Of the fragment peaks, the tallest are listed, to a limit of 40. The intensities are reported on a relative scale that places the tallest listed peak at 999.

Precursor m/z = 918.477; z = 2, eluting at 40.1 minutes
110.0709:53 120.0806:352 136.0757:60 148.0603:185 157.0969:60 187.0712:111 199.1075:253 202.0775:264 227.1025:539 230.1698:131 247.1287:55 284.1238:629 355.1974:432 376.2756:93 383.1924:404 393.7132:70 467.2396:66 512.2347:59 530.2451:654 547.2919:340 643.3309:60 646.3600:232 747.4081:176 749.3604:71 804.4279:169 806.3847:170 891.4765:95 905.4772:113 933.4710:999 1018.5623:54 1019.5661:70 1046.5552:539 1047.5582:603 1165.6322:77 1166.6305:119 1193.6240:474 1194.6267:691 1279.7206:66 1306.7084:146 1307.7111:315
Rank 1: [TMT6plex]-TTDVTGEIFLPEGVE
Probability correct: 0.99
Not ruled out: none
Elemental formula: C79[13C]4H131N16[15N]O29 | Cleavages seen: 10 of 14 | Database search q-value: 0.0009 | Precursor neutral mass: 1834.939 Da | Cleavage: one end was not made by the enzyme
Identified fragments: 148.0603 = y(1) | 247.1287 = y(2) | 530.2451 = y(5) | 643.3309 = y(6) | 547.2919 = b(3) | 646.3600 = b(4) | 747.4081 = b(5) | 804.4279 = b(6) | 933.4710 = b(7) | 1046.5552 = b(8) | 1193.6240 = b(9) | 1306.7084 = b(10) | 512.2347 = y(5)-H2O | 905.4772 = a(7) | 1018.5623 = a(8) | 1165.6322 = a(9) | 157.0969 = GV internal | 187.0712 = GE internal | 199.1075 = PE-CO internal | 227.1025 = PE internal | 284.1238 = PEG internal | 383.1924 = PEGV internal | 120.0806 = F immonium | 230.1698 = tag ion | 1047.5582 = b(8) 13C | 1194.6267 = b(9) 13C

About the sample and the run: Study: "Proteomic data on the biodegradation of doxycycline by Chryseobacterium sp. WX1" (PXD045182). The sample material stems from Chryseobacterium sp. P567. A doxycycline-degrading bacterium, Chryseobacterium sp. WX1, was studied to understand the molecular basis of doxycycline degradation. Cells were grown in triplicate in degradation medium with or without doxycycline (50 mg/L) for 24 h, and proteomes were compared by TMT-labelled quantitative proteomics, with the pooled TMT sample fractionated into 14 runs. Recorded for this sample: strain: WX1; material: cells; time: 24 h; medium: doxycycline degradation medium. The digestion used trypsin. Spectra were recorded on Orbitrap Exploris 480 using HCD fragmentation.